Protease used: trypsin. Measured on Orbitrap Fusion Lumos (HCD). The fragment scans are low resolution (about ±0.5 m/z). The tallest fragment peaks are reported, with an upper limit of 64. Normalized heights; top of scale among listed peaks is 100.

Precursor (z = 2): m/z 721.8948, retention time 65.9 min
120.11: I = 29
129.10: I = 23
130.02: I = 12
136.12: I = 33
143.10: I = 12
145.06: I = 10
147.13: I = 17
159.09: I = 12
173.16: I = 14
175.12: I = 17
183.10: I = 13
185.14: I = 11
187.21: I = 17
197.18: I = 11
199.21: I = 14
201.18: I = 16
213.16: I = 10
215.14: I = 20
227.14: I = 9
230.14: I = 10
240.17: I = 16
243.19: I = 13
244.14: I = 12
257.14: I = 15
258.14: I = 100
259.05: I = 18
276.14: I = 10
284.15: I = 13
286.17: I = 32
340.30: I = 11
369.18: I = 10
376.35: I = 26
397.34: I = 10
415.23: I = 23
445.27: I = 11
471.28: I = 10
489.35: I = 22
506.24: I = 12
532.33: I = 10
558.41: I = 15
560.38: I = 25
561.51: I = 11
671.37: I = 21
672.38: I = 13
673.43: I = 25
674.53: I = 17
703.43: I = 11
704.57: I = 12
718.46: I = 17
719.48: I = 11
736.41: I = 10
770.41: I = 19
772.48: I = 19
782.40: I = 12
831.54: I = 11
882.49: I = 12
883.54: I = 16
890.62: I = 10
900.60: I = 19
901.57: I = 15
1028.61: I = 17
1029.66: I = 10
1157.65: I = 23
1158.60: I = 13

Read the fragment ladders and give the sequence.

Precursor m/z 721.8948 at 2+ works out to 1441.775 Da neutral mass.

For the y series, read from the C-terminus and start from water plus a proton (19.018):
y1 147.13: +128.11 = K/Q
y3 376.35: +229.22 = possibly D + N, or K/Q + T (order not shown)
y4 489.35: +113.00 = L/I
y5 560.38: +71.03 = A
y6 673.43: +113.05 = L/I
y7 772.48: +99.05 = V
y8 900.60: +128.12 = K/Q
y9 1028.61: +128.01 = K/Q
y10 1157.65: +129.04 = E
Spacing between the final y ion and MH+: 285.13 = possibly E + R, or V + W (order not shown)

The b ladder begins at 1.007 (a proton) and is read from the N-terminus:
b1 173.16: +172.15 = D with the terminal +57.02
b2 286.17: +113.01 = L/I
b3 415.23: +129.06 = E
b5 671.37: +256.14 = perhaps K/Q + K/Q
b6 770.41: +99.04 = V
b7 883.54: +113.13 = L/I

Partial sequence: (cam)-DLE(K/Q)(K/Q)VLAL{229.22}(K/Q). Leu and Ile weigh the same, so both are written L.

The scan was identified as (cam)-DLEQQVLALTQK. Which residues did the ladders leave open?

TQ accounts for the 229.22 gap (calc. 229.106).
Calculated mass 1441.778 Da; observed 1441.775 Da.

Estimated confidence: high
Peak assignments: 147.13 [y1 +K], 376.35 [y3 +TQ], 489.35 [y4 +L], 560.38 [y5 +A], 673.43 [y6 +L], 772.48 [y7 +V], 900.60 [y8 +Q], 1028.61 [y9 +Q], 1157.65 [y10 +E], 173.16 [b1 +(cam)-D], 286.17 [b2 +L], 415.23 [b3 +E], 671.37 [b5 +QQ], 770.41 [b6 +V], 883.54 [b7 +L], 129.10 [y1-H2O], 145.06 [a1], 258.14 [a2], 561.51 [y5+i], 1029.66 [y9+i], 1158.60 [y10+i]